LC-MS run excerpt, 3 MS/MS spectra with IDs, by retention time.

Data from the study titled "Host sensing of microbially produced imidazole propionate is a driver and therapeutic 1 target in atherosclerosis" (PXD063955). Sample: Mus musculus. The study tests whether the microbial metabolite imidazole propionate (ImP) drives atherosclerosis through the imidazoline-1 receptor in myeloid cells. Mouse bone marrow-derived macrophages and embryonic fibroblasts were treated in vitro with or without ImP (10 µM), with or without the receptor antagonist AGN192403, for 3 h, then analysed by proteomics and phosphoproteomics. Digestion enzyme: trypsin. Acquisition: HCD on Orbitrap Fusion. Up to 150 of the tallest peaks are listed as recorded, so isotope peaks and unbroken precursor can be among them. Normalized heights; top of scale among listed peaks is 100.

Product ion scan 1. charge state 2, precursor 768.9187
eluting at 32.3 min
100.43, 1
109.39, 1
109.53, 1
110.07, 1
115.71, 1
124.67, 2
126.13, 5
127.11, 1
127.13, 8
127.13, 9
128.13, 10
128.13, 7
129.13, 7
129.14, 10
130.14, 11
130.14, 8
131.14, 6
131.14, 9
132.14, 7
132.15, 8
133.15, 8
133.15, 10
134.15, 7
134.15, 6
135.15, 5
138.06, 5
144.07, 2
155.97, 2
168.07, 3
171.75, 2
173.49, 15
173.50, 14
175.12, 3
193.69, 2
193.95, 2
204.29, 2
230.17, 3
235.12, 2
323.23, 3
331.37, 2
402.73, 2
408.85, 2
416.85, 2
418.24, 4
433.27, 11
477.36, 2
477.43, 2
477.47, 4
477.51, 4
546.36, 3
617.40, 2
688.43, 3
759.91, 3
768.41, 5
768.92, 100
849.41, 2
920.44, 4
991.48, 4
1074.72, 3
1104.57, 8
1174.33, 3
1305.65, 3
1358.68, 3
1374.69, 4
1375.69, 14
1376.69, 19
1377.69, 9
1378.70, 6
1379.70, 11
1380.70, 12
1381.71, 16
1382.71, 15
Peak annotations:
175.12,y1
418.24,y4
849.41,y8
920.44,y9
991.48,y10
1104.57,y11
433.27,b1
546.36,b2
617.40,b3
688.43,b4
759.91,parent-H2O^2
768.92,parent^2
126.13,reporter
127.13,reporter
127.13,reporter
128.13,reporter
128.13,reporter
129.13,reporter
129.14,reporter
130.14,reporter
130.14,reporter
131.14,reporter
131.14,reporter
132.14,reporter
132.15,reporter
133.15,reporter
133.15,reporter
134.15,reporter
134.15,reporter
135.15,reporter
Candidates, best first:
- [+304.2071]-QIAASSQESVGR (0.99)
Elemental formula: C57[13C]7H110N18[15N]2O23
Theoretical neutral mass: 1535.8228 Da
Error: +0.0 ppm
Explained intensity: 58%
Neutral mass: 1535.823 Da

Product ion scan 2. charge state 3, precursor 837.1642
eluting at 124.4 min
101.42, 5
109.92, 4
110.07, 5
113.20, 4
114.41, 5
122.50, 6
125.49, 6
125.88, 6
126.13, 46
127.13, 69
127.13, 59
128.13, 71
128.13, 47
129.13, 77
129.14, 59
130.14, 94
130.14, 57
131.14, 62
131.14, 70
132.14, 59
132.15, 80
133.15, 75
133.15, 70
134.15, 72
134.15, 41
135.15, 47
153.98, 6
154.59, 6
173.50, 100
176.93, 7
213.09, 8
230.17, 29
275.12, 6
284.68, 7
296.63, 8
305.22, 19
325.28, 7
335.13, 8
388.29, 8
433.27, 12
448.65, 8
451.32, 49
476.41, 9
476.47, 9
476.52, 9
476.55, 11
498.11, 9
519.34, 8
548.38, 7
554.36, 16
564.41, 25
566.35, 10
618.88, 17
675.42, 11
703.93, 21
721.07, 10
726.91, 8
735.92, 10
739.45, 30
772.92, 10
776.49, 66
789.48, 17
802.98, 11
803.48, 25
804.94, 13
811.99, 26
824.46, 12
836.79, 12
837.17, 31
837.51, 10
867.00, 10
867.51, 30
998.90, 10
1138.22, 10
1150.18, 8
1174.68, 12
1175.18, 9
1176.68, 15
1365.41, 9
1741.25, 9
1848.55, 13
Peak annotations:
451.32,y1
564.41,y2
776.49,y4
433.27,b1
554.36,b4^2
618.88,b5^2
675.42,b6^2
703.93,b7^2
739.45,b8^2
803.48,b9^2
867.51,b10^2
837.17,parent^3
305.22,whole tag
126.13,reporter
127.13,reporter
127.13,reporter
128.13,reporter
128.13,reporter
129.13,reporter
129.14,reporter
130.14,reporter
130.14,reporter
131.14,reporter
131.14,reporter
132.14,reporter
132.15,reporter
133.15,reporter
133.15,reporter
134.15,reporter
134.15,reporter
135.15,reporter
837.51,parent^3 M+1
Candidates, best first:
- [+304.2071]-QLK[+304.2071]EELGAQQPDLK[+304.2071] (0.99)
Elemental formula: C93[13C]21H192N22[15N]6O33
Theoretical neutral mass: 2508.4733 Da
Error: -1.0 ppm
Explained intensity: 73%
Neutral mass: 2508.471 Da

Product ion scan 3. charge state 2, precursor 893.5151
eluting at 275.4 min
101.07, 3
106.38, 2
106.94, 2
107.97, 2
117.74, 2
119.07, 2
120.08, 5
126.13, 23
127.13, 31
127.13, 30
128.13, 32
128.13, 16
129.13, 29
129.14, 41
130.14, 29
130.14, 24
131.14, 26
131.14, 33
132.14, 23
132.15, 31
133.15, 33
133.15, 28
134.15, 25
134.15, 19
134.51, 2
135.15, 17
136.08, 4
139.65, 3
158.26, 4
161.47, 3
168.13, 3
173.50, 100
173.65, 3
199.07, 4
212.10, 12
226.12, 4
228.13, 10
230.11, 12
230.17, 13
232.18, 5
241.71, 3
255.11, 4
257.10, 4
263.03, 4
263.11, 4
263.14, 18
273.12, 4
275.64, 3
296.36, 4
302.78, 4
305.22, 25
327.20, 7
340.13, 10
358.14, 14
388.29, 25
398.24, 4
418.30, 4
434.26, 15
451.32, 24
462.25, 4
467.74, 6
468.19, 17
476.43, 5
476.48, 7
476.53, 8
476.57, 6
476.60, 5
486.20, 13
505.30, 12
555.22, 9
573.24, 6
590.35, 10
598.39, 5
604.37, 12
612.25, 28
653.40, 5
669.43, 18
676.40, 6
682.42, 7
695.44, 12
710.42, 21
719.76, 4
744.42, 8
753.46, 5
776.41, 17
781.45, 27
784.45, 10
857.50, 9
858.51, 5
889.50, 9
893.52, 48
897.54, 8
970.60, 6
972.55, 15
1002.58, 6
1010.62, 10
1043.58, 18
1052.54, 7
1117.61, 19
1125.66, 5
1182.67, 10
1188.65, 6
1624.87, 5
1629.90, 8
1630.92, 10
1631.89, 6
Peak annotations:
451.32,y1
598.39,y2
669.43,y3
784.45,y4
897.54,y5
1010.62,y6
1125.66,y7
1182.67,y8
434.26,b1
505.30,b2
604.37,b3
776.41,b5
889.50,b6
1002.58,b7
1117.61,b8
1188.65,b9
893.52,parent^2
228.13,internal AVG
120.08,F immonium
305.22,whole tag
126.13,reporter
127.13,reporter
127.13,reporter
128.13,reporter
128.13,reporter
129.13,reporter
129.14,reporter
130.14,reporter
130.14,reporter
131.14,reporter
131.14,reporter
132.14,reporter
132.15,reporter
133.15,reporter
133.15,reporter
134.15,reporter
134.15,reporter
135.15,reporter
Candidates, best first:
- [+304.2071]-EAVGDLLDAFK[+304.2071] (0.99)
Elemental formula: C69[13C]14H134N14[15N]4O24
Theoretical neutral mass: 1785.0169 Da
Error: -0.7 ppm
Explained intensity: 56%
Neutral mass: 1785.016 Da